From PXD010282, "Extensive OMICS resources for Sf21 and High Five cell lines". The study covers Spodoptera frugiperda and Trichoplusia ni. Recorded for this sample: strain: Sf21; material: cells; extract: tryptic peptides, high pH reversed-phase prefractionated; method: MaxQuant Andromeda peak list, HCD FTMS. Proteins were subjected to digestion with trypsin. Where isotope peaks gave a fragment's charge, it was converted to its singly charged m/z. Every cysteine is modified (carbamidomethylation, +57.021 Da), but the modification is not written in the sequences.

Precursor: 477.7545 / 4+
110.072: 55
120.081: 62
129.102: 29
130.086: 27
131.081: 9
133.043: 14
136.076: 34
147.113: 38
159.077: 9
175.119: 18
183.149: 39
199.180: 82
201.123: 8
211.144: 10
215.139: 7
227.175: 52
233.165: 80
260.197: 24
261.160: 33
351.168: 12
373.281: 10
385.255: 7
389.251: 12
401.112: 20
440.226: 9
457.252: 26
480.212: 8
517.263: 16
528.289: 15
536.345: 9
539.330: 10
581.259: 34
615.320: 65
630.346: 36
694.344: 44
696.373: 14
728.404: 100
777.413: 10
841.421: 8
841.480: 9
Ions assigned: 147.11 (y1), 260.20 (y2), 539.33 (y5), 211.14 (b2), 129.10 (y1-H2O), 130.09 (y1-NH3), 183.15 (a2), 110.07 (imm(H)), 136.08 (imm(Y))
Call: PLSAAYHELATSQHAAIK
Assignment confidence: 60%